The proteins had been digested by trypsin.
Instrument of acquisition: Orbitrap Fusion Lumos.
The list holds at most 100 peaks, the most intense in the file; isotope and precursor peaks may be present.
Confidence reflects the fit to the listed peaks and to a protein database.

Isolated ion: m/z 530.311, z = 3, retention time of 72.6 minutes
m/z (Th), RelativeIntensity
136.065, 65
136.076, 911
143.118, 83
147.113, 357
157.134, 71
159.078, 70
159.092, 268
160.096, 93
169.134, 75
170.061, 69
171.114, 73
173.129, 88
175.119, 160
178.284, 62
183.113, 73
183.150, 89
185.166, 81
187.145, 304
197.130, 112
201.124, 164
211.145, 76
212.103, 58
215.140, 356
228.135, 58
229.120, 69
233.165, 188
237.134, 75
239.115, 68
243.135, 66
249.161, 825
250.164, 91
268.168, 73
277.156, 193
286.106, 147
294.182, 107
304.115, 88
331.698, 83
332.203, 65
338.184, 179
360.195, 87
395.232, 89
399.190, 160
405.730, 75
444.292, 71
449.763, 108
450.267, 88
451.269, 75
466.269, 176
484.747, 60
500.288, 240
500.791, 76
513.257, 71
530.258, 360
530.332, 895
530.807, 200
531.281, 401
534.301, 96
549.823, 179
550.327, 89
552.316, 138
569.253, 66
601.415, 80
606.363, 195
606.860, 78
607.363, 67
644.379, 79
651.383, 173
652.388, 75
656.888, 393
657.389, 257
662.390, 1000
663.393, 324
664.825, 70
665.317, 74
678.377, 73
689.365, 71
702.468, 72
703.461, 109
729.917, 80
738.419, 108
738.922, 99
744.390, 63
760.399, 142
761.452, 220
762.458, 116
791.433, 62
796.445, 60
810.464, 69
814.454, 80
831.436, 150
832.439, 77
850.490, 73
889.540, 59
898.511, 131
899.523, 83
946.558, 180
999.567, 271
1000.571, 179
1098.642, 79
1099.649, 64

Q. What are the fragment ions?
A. 147.113 y1, 294.182 y2, 395.232 y3, 466.269 y4, 662.390 y6, 331.698 y6^2, 761.452 y7, 898.511 y8, 449.763 y8^2, 999.567 y9, 500.288 y9^2, 1098.642 y10, 549.823 y10^2, 606.363 y11^2, 656.888 y12^2, 738.419 y13^2, 277.156 b2, 644.379 y6-H2O, 360.195 b3-H2O, 405.730 b7-H2O^2, 249.161 a2, 143.118 int. VA-CO, 169.134 int. VP-CO, 171.114 int. VA, 173.129 int. VT-CO, 183.113 int. VT-H2O, 187.145 int. TL-CO, 197.130 int. VP, 201.124 int. VT, 215.140 int. TL, 237.134 int. HV, 239.115 int. TH, 268.168 int. PVA, 338.184 int. VTH, 451.269 int. LVTH, 136.076 Imm-Y, 250.164 a2+i, 332.203 y6^2+i, 450.267 y8^2+i, 500.791 y9^2+i, 550.327 y10^2+i, 606.860 y11^2+i, 607.363 y11^2+2i, 657.389 y12^2+i, 663.393 y6+i, 738.922 y13^2+i, 762.458 y7+i, 1000.571 y9+i, 1099.649 y10+i

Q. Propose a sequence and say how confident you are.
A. LYTLVTHVPVATFK
Assignment confidence: 0.99

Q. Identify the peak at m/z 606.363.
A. m/z 606.363 represents y11^2, namely the last 11 residues (LVTHVPVATFK), charge 2+.

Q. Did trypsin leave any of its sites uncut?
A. It has none.

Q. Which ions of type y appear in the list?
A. y1, y2, y3, y4, y6, y7, y8, y9, y10, y11, y12 and y13.